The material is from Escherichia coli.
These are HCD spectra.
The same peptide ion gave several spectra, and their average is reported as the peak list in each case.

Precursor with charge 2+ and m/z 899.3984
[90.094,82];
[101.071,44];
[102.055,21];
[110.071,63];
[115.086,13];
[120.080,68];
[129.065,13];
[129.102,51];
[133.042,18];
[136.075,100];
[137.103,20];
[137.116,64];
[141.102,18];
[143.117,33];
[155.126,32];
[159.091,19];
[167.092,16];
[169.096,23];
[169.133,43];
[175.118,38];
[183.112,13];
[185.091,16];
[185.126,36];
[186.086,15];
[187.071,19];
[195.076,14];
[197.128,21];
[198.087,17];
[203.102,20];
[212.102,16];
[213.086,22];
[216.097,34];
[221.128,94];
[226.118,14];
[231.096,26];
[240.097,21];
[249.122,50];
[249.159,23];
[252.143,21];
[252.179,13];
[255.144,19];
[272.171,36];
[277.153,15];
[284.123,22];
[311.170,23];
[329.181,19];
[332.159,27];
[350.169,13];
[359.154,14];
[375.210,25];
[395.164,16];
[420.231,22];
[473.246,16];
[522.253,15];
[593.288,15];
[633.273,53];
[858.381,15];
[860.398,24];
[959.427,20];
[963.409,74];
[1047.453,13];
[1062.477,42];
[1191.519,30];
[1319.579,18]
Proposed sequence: TFTEQEVCNIC[+57.0215]SNPR
Confidence: 99%
Mods: carbamidomethylation on C11
Formula: C73H116N22O27S2
Calculated mass: 1796.7822 Da
Matched intensity: 37%
Bond coverage: 11 of 14
Species: Escherichia coli
Stretches of unproven order: T1-F2, N9-I10, S12-N13
Fragment ions:
[90.094,82] [none];
[101.071,44] [Q immonium];
[102.055,21] [E immonium];
[110.071,63] [none];
[115.086,13] [none];
[120.080,68] [F immonium];
[129.065,13] [none];
[129.102,51] [none];
[133.042,18] [C(cam) immonium];
[136.075,100] [none];
[137.103,20] [none];
[137.116,64] [none];
[141.102,18] [none];
[143.117,33] [none];
[155.126,32] [none];
[159.091,19] [none];
[167.092,16] [none];
[169.096,23] [none];
[169.133,43] [none];
[175.118,38] [y1];
[183.112,13] [none];
[185.091,16] [none];
[185.126,36] [none];
[186.086,15] [none];
[187.071,19] [none];
[195.076,14] [none];
[197.128,21] [none];
[198.087,17] [none];
[203.102,20] [none];
[212.102,16] [none];
[213.086,22] [none];
[216.097,34] [none];
[221.128,94] [a2];
[226.118,14] [none];
[231.096,26] [none];
[240.097,21] [none];
[249.122,50] [b2];
[249.159,23] [none];
[252.143,21] [none];
[252.179,13] [none];
[255.144,19] [y2-NH3];
[272.171,36] [y2];
[277.153,15] [none];
[284.123,22] [none];
[311.170,23] [none];
[329.181,19] [none];
[332.159,27] [b3-H2O];
[350.169,13] [b3];
[359.154,14] [internal TEQ];
[375.210,25] [none];
[395.164,16] [none];
[420.231,22] [none];
[473.246,16] [y4];
[522.253,15] [none];
[593.288,15] [none];
[633.273,53] [y5];
[858.381,15] [none];
[860.398,24] [y7];
[959.427,20] [none];
[963.409,74] [y8];
[1047.453,13] [none];
[1062.477,42] [y9];
[1191.519,30] [y10];
[1319.579,18] [y11]